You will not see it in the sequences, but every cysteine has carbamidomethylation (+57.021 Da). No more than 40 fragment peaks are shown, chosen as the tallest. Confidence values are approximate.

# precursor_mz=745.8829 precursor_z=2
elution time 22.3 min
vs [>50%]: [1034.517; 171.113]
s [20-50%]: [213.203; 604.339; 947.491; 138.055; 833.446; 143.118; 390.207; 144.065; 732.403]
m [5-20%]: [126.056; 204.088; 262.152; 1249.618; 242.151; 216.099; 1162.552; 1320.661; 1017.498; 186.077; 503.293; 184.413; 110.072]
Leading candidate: VAASQSNTQTLQSR, firm, 99%
Calculated mass: 1489.7485 Da; Observed mass: 1489.751 Da; Order taken from the database: V1-A2, S4-Q5, S13-R14
Ions assigned:
143.118 a2
171.113 b2
216.099 internal SQ
242.151 b3
262.152 y2
390.207 y3
503.293 y4
604.339 y5
732.403 y6
833.446 y7
947.491 y8
1017.498 y9-17
1034.517 y9
1249.618 y11
1320.661 y12

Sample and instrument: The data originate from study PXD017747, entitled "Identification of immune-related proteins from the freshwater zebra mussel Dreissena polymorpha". The sample was prepared from Dreissena polymorpha. Enzyme: trypsin. The peptides were measured on Q Exactive HF.